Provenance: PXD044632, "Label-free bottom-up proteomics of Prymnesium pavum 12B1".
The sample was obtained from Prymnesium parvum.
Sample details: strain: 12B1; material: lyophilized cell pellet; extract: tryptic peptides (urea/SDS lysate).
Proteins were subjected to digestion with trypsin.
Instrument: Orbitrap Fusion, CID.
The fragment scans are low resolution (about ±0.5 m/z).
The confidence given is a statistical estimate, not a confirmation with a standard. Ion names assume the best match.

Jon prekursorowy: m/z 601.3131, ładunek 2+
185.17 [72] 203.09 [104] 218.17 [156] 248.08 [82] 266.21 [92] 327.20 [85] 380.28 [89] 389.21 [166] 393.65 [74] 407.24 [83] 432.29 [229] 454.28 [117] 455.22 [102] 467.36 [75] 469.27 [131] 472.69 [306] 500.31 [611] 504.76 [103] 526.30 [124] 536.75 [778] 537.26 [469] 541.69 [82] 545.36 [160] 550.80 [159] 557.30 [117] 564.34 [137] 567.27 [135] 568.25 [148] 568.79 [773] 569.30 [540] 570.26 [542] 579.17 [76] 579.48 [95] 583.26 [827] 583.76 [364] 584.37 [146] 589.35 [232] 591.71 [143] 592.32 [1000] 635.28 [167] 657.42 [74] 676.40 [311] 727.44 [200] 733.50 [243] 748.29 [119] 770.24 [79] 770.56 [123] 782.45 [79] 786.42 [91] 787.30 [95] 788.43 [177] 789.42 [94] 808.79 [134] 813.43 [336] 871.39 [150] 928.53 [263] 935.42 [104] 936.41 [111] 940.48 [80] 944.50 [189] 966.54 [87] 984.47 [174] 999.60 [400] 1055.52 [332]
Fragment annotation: y2 218.17, y4 432.29, y5 545.36, y6 676.40, y7 813.43, y7++ 407.24, y8 928.53, y9 999.60, y9++ 500.31, y10++ 550.80, b2 203.09, b4 389.21, b5 526.30, b6 657.42, b7 770.24, b8 871.39, b9 984.47, b10 1055.52, b2-H2O 185.17, b9-H2O 966.54, parent-H2O++ 592.32
Best hit: TTADHMITLAK, 99%
Molecular formula: C51H88N14O17S
Calculated monoisotopic mass: 1200.6173 Da
Error: -4.7 ppm
Neutral mass: 1200.612 Da
Residues whose order the peaks leave open: none